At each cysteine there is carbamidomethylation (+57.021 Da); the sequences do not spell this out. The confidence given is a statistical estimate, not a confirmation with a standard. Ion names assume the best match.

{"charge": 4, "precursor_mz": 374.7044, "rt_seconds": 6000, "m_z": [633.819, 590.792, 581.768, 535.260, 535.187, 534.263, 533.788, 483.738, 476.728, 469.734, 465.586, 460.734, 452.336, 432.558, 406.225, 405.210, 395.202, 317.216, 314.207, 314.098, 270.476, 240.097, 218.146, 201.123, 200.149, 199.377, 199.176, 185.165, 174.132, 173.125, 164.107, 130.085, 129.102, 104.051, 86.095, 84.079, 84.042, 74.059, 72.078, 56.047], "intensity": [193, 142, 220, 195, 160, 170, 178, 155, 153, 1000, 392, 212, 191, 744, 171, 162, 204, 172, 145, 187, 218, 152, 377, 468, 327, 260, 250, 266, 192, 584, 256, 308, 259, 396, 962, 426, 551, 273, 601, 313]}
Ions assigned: 74.059 y1++ +K, 218.146 y2 +A, 317.216 y3 +V, 469.734 y8++, 535.260 y9++ +M, 201.123 b2 +TV, 314.207 b3 +L, 129.102 y1-H2O, 130.085 y1-NH3, 460.734 y8-H2O++, 173.125 a2, 72.078 Imm-V, 86.095 Imm-L/I, 104.051 Imm-M
ID: TVLIMELINNVAK plus a potassium ion in place of a proton (+37.956 Da), site not determined
Chance of being right: 90%
Runners-up: none found
Protein: ATP synthase subunit beta (L484_025862, W9R2H6)
Protein positions: 237-249

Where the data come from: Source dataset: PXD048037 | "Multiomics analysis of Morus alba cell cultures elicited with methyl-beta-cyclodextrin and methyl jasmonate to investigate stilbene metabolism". Species: Morus alba. Conditions of this sample: material: suspension culture cells; extract: total protein, phenol extraction, tryptic digest; time: 72 h. Digest: trypsin. For these measurements the instrument was 6550 iFunnel Q-TOF LC/MS and fragmentation was done by CID.